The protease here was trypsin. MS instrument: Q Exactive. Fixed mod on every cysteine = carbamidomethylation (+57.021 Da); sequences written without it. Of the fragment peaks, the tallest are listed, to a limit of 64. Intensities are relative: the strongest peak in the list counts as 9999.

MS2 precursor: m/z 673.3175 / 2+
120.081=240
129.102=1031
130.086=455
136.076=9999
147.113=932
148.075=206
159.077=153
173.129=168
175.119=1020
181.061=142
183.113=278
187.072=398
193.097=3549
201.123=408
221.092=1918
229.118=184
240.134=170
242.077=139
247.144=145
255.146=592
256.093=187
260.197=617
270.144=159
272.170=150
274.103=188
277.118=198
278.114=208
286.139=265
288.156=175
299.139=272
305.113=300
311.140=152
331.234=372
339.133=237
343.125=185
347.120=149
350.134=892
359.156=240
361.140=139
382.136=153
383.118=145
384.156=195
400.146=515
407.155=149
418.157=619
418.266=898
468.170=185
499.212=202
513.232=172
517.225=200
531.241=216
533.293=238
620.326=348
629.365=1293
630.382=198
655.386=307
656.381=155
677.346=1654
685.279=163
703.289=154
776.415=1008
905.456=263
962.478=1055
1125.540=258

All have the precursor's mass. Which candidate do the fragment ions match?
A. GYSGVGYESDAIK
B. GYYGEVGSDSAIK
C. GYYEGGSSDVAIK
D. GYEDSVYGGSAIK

Answer: B

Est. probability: 99%
Peak assignments:
y1 +K	147.113
y2 +I	260.197
y3 +A	331.234
y4 +S	418.266
y5 +D	533.293
y6 +S	620.326
y7 +G	677.346
y8 +V	776.415
y9 +E	905.456
y10 +G	962.478
y11 +Y	1125.540
b2 +GY	221.092
b3 +Y	384.156
y1-H2O	129.102
y1-NH3	130.086
a2	193.097
int. SA	159.077
int. GE	187.072
int. EV-CO	201.123
int. EV	229.118
int. DSA-H2O	256.093
int. DSA	274.103
int. GEV	286.139
int. GSDS	347.120
int. YGE	350.134
int. VGSD	359.156
imm(Y)	136.076